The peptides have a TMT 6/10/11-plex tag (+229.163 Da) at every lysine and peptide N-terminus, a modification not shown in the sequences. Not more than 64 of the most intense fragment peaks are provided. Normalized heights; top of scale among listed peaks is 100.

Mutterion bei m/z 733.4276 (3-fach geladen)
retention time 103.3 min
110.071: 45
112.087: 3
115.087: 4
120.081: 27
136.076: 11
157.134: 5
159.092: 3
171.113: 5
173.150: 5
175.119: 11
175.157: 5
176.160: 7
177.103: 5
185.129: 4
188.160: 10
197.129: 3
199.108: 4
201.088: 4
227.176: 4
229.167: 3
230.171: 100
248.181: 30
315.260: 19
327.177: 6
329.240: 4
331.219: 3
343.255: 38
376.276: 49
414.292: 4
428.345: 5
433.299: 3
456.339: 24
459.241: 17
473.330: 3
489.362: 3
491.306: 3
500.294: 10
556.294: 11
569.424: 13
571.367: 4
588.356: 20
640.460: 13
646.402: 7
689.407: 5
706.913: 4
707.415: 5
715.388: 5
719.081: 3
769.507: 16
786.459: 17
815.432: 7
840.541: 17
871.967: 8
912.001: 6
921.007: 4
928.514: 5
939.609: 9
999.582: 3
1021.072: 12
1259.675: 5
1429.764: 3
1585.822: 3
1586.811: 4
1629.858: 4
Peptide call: LILAEAVMEGRPTPDK - 0.99
Calculated mass: 2197.2546 Da; Mass error: +2.9 ppm; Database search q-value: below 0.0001; Protein: CDK5 regulatory subunit-associated protein 2 (CDK5RAP2, Q96SN8); Residues: 989-1004; Organism: Homo sapiens; Neutral mass: 2197.261 Da
Labelled peaks: {"376.276": "y1", "491.306": "y2", "588.356": "y3", "689.407": "y4", "786.459": "y5", "999.582": "y7", "500.294": "y7++", "1259.675": "y9", "1429.764": "y11", "715.388": "y11++", "1629.858": "y13", "815.432": "y13++", "871.967": "y14++", "928.514": "y15++", "343.255": "b1", "456.339": "b2", "569.424": "b3", "640.460": "b4", "769.507": "b5", "840.541": "b6", "939.609": "b7", "706.913": "b11++", "912.001": "b15++", "315.260": "a1", "428.345": "a2", "157.134": "LA-CO internal", "171.113": "AV internal", "185.129": "LA internal", "199.108": "PT internal", "201.088": "AE internal", "227.176": "IL internal", "112.087": "immonium R-NH3", "230.171": "tag ion", "707.415": "b11++ isotope"}

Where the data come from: The sample under study is from Homo sapiens. Cleavage enzyme: trypsin. Which instrument and fragmentation? LTQ Orbitrap and HCD.